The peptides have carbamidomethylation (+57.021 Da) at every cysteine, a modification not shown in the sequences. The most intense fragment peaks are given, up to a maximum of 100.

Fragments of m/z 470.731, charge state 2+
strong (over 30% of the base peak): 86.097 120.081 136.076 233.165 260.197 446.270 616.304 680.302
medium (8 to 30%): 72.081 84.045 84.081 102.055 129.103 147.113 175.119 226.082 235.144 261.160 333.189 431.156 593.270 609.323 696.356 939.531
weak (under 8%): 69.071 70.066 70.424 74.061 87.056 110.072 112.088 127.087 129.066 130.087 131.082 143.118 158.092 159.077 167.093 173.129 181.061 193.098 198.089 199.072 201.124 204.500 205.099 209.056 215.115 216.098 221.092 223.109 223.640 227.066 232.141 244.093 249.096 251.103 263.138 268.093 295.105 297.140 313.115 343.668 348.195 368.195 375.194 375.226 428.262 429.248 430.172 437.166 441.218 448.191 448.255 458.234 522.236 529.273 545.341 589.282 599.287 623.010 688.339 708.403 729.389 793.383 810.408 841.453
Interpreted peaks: y1 +R at 175.119, y3 +AE at 375.194, y4 +M(ox) at 522.236, y5 +A at 593.270, y5^2+ at 297.140, y6 +S at 680.302, y7 +I at 793.383, b2 +FI at 261.160, b3 +S at 348.195, y1-NH3 at 158.092, y4-CH4SO at 458.234, y5-CH4SO at 529.273, y6-CH4SO at 616.304, y7-CH4SO at 729.389, a2 at 233.165, E-H2O immonium at 84.045, L/I immonium at 86.097, E immonium at 102.055, R-NH3 immonium at 112.088, F immonium at 120.081
Best hit: FISAM(ox)AER
Match probability: 99%
Competing matches: -
Bonds covered: 6 of 7; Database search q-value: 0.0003; Residues the ladder does not order: A6-E7

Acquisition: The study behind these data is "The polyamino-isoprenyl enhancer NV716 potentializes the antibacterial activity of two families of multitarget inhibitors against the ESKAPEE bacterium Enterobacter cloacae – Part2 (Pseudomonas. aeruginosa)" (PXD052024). The sample originates from Pseudomonas aeruginosa BWHPSA046. Sample conditions: strain: PAO1; material: total cell lysate; extract: streptavidin enrichment of desthiobiotin-clicked proteins. Digestion enzyme: trypsin. Data were collected on Q Exactive Plus. The software merged each recognised isotope cluster into one peak at charge 1.